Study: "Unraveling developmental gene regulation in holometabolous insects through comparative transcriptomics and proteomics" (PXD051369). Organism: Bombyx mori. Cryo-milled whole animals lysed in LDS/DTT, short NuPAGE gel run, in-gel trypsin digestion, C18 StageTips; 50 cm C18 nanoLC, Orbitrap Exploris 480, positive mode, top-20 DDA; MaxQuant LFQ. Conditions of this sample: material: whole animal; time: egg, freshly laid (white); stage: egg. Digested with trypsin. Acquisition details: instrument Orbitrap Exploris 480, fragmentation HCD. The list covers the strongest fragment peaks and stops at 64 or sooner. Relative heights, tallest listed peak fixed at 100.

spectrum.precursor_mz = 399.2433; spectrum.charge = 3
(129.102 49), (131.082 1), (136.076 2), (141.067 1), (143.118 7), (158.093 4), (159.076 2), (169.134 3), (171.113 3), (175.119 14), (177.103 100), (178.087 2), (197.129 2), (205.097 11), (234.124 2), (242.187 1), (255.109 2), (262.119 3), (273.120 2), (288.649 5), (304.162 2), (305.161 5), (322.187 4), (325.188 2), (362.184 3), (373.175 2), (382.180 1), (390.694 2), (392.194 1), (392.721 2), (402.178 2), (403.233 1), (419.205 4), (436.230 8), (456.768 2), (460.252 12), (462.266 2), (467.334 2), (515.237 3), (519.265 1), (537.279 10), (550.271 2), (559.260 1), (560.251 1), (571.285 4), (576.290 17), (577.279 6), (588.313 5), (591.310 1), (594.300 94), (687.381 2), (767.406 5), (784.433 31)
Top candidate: LGLKPVQGVER
How sure: 0.99
PTMs: none
Intensity explained: 22%
Cleavages seen: 9 of 10
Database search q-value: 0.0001
From protein: Nascent polypeptide associated complex protein alpha subunit (732899, Q1HQ81)
Species: Bombyx mori
Neutral mass: 1194.708 Da
Order not shown by the fragments: L1-G2
What each peak is:
m/z 175.12: y1 +R
m/z 304.16: y2 +E
m/z 403.23: y3 +V
m/z 460.25: y4 +G
m/z 588.31: y5 +Q
m/z 687.38: y6 +V
m/z 784.43: y7 +P
m/z 392.72: y7 2+
m/z 456.77: y8 2+ +K
m/z 171.11: b2 +LG
m/z 158.09: y1-NH3
m/z 571.29: y5-NH3
m/z 767.41: y7-NH3
m/z 143.12: a2
m/z 325.19: PVQ internal